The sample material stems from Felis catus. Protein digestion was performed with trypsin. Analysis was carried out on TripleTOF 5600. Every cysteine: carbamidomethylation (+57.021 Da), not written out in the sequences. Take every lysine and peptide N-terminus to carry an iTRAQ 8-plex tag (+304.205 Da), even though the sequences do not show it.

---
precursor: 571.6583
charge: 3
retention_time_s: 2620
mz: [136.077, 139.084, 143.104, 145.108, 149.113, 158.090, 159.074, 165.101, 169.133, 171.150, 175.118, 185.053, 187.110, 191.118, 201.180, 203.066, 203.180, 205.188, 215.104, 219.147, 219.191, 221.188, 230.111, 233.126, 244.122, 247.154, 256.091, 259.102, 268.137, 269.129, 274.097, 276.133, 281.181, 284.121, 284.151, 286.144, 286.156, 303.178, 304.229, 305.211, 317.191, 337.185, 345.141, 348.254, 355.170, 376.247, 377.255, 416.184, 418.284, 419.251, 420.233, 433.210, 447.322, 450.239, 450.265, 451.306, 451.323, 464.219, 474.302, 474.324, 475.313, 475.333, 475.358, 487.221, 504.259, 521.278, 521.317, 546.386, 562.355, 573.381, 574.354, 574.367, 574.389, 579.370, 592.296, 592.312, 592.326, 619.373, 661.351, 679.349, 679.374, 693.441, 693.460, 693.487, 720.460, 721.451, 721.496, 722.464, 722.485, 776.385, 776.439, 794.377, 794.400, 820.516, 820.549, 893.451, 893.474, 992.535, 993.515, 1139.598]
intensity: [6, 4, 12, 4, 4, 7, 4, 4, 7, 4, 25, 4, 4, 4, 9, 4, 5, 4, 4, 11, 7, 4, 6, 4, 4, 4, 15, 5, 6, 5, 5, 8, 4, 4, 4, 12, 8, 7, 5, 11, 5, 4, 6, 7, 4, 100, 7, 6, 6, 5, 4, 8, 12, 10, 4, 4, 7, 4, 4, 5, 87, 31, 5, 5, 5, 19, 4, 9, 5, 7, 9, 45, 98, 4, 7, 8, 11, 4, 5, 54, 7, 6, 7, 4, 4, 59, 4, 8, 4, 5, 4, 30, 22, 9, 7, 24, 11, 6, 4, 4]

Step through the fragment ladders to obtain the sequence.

Neutral precursor mass: 1711.953 Da, from m/z 571.6583 at charge 3+.

The y series goes from the C-terminus, and its starting value is water plus a proton (19.018):
y1 175.118: +156.100 = R
y2 303.178: +128.060 = Q
y3 450.239: +147.061 = F
y4 521.278: +71.039 = A
y5 592.326: +71.048 = A
y6 679.349: +87.023 = S
y7 794.377: +115.028 = D
y8 893.451: +99.074 = V
y9 992.535: +99.084 = V
y10 1139.598: +147.063 = F
Whole peptide (MH+) minus the last y ion: 573.36 = an unread stretch

Starting from a proton (1.007), the b series reads from the N-terminus:
b1 376.247: +375.240 = A with the terminal +304.21
b2 475.313: +99.066 = V
b3 574.389: +99.076 = V
b4 721.451: +147.062 = F
b5 820.516: +99.065 = V

Record: peptide AVVFVVDSAAFQR, matched; mass 1711.956 Da, calculated.

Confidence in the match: 99%
Fragment assignments: 376.25 b1+; 574.39 b3+; 475.31 b2+; 721.45 b4+; 679.35 y6+; 794.38 y7+; 175.12 y1+; 893.45 y8+; 521.28 y4+; 447.32 a2+; 305.21 tag ion; 592.33 y5+; 450.24 y3+; 546.39 a3+; 820.52 b5+; 433.21 y3-NH3+; 276.13 int. FQ; 286.16 y2-NH3+; 348.25 a1+; 303.18 y2+; 693.46 a4+; 158.09 y1-NH3+; 345.14 int. DSAA; 992.54 y9+; 230.11 int. SAA; 504.26 y4-NH3+; 661.35 y6-H2O+; 185.05 int. DS-H2O; 159.07 int. SA; 203.07 int. DS; 1139.60 y10+